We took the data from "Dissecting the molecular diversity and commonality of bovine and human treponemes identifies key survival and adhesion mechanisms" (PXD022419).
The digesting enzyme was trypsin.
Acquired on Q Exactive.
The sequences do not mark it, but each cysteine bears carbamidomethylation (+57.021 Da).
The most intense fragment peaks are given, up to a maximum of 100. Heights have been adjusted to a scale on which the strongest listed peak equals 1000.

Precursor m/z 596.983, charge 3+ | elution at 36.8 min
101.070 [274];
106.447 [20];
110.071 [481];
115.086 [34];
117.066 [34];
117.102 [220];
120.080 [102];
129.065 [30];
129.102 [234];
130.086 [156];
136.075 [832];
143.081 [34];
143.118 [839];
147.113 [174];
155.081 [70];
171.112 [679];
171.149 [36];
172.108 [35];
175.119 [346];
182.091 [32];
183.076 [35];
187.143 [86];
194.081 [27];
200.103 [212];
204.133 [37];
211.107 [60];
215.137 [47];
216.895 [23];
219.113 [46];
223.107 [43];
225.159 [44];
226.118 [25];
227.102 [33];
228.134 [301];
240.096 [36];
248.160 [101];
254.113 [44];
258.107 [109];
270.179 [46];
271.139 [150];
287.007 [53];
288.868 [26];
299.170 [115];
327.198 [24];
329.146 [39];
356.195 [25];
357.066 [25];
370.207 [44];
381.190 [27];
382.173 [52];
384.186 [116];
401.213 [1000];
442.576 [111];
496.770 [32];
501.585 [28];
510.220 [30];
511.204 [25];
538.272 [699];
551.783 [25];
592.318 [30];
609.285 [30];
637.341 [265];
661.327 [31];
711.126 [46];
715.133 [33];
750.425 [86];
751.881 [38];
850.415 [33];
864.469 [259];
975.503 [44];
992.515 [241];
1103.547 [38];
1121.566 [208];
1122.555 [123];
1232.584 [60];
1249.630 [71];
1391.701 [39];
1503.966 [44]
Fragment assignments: 101.07 immonium Q; 110.07 immonium H; 115.09 AA-CO internal; 143.08 AA internal; 143.12 a2; 171.11 b2; 172.11 QA-CO internal; 175.12 y1; 200.10 QA internal; 227.10 PE internal; 228.13 VQ internal; 240.10 QE-H2O internal; 258.11 QE internal; 270.18 b3; 271.14 QAA internal; 299.17 VQA internal; 329.15 AQE internal; 356.20 QNL internal; 370.21 VQAA internal; 384.19 y3-NH3; 401.21 y3; 496.77 y8(2+); 538.27 y4; 637.34 y5; 750.43 y6; 864.47 y7; 975.50 y8-NH3; 1121.57 y9; 1249.63 y10; 1391.70 y12
Proposed peptides:
1) AVVQAAQEQNLVHPER (prob. 0.99)
Elemental formula: C76H125N25O25
Share of listed intensity explained: 64%
Bond coverage: 12 of 15
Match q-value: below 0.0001
Protein match: P-type Zn(2+) transporter (HMPREF9195_00295, A0AA87NNL1)
Protein positions: 433-448
Observed mass: 1787.927 Da
Stretches of unproven order: A1-V2, P14-E15